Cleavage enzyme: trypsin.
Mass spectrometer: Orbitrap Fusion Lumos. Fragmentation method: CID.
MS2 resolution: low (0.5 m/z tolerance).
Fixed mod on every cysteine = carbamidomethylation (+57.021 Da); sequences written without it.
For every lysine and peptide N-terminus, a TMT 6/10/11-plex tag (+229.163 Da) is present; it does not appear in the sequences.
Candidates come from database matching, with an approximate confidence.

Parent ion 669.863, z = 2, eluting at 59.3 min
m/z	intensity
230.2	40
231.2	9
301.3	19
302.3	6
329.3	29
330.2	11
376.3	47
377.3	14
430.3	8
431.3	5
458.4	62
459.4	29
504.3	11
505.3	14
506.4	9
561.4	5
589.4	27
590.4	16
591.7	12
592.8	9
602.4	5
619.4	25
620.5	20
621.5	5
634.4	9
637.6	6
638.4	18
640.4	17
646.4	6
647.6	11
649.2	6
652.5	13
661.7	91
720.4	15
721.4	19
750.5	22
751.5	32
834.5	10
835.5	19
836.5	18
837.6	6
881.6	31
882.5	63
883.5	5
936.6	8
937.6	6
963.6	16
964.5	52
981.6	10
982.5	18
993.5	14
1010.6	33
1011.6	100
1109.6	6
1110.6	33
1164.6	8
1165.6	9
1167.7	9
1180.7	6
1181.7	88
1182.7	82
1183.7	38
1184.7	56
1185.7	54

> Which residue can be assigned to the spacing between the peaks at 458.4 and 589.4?
Subtraction gives 131.0, which matches the residue mass of methionine (M) (131.0).

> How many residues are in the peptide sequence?
7 residues long.

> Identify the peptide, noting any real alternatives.
VEMMNEK
Conf.: firm, 99%

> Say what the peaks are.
{"458.4": "b(2)", "376.3": "y(1)", "1010.6": "y(6)", "881.6": "y(5)", "329.3": "b(1)", "589.4": "b(3)", "619.4": "y(3)", "750.5": "y(4)", "301.3": "a(1)", "963.6": "b(6)", "720.4": "b(4)", "505.3": "y(2)", "993.5": "y(6)-NH3", "377.3": "y(1) M+1", "834.5": "b(5)", "430.3": "a(2)", "561.4": "a(3)", "602.4": "y(3)-NH3"}